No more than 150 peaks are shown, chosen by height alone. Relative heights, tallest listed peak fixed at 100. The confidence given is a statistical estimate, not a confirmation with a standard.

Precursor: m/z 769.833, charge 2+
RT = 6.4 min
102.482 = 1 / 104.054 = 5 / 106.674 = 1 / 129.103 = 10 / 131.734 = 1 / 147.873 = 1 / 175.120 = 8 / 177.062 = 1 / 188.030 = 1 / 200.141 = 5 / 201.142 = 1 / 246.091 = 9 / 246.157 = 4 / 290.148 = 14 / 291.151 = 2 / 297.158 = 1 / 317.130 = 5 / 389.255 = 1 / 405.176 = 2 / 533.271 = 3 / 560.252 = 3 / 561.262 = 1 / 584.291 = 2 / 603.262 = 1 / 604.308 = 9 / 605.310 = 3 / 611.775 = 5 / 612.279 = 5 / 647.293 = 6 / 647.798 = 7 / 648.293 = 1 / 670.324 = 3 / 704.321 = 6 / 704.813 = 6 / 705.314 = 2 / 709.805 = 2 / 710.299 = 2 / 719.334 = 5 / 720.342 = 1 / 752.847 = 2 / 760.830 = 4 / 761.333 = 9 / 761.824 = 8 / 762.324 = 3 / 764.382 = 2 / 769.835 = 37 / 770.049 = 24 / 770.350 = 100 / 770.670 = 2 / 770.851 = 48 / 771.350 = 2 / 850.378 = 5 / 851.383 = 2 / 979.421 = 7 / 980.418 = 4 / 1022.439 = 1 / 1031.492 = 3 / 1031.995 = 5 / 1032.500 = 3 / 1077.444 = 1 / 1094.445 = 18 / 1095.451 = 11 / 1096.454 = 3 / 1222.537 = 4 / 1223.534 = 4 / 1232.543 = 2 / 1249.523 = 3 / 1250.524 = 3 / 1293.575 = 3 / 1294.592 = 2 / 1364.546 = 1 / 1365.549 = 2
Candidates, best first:
1. MNAKDEMDAKDDR - 99%
Modifications: none
Intensity explained: 48%
Bonds covered: 12 of 12
From protein: Methyl-viologen-reducing hydrogenase, delta subunit (DEACI_4126, A0A8S0VYR2)
Taxon: Acididesulfobacillus acetoxydans
Order not fixed by the main ion series: none
Peak identities: 104.054 = immonium M | 175.120 = y1 | 200.141 = internal AK | 201.142 = internal AK iso1 | 246.091 = b2 | 290.148 = y2 | 291.151 = y2 iso1 | 317.130 = b3 | 405.176 = y3 | 533.271 = y4 | 560.252 = b5 | 603.262 = y10-17(2+) | 604.308 = y5 | 605.310 = y5 iso1 | 611.775 = y10(2+) | 612.279 = y10(2+) iso1 | 647.293 = y11(2+) | 647.798 = y11(2+) iso1 | 704.321 = y12(2+) | 719.334 = y6 | 720.342 = y6 iso1 | 760.830 = precursor-18(2+) | 761.333 = precursor-17(2+) | 769.835 = precursor(2+) | 850.378 = y7 | 851.383 = y7 iso1 | 979.421 = y8 | 980.418 = y8 iso1 | 1094.445 = y9 | 1095.451 = y9 iso1 | 1096.454 = y9 iso2 | 1222.537 = y10 | 1223.534 = y10 iso1 | 1249.523 = b11 | 1250.524 = b11 iso1 | 1293.575 = y11 | 1364.546 = b12 | 1365.549 = b12 iso1

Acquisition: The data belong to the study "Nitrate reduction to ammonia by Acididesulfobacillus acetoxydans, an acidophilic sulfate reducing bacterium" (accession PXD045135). Origin (species): Acididesulfobacillus acetoxydans. Recorded for this sample: strain: DSM 29876; material: cells; medium: anoxic basal medium with glycerol and yeast extract; time: mid-exponential phase; treatment: sulfate as electron acceptor (20 mM sulfate). Enzyme: trypsin. Measured on Orbitrap Exploris 480 (HCD).